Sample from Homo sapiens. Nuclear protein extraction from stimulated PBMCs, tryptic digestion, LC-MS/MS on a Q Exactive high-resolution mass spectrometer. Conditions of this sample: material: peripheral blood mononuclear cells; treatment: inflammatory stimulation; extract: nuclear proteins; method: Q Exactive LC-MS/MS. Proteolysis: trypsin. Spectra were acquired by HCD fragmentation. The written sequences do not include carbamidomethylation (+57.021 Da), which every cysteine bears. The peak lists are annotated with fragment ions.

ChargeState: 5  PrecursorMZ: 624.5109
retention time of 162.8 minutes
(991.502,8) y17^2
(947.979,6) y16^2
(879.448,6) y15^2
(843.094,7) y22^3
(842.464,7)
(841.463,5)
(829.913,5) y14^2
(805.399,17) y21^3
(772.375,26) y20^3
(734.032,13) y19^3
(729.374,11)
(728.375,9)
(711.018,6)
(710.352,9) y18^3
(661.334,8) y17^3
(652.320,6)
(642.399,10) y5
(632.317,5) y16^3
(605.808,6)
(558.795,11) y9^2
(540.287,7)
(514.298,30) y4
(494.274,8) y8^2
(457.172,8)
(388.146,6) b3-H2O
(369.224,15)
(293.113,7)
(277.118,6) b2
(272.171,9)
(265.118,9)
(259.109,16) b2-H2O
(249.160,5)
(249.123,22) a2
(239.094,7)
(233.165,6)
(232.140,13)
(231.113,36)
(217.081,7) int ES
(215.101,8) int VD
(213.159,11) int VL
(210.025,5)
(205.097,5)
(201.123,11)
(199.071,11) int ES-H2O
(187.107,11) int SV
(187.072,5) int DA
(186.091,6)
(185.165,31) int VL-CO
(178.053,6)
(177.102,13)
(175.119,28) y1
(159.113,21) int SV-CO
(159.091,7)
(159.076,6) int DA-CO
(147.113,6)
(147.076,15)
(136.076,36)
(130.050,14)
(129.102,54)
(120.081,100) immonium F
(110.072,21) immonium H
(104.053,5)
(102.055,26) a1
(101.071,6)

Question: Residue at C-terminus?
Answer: Arginine [R].

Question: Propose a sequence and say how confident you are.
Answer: EFESVLVDAFSHVAREADEGCKKPLER
Confidence in the match: 0.99

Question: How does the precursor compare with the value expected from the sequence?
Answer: Calculated m/z: 624.5111; error: -0.3 ppm.

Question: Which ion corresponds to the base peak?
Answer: m/z 120.081 = immonium F; the immonium ion of phenylalanine.

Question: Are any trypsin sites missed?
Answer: Yes; the enzyme missed 2, after R15 and K22.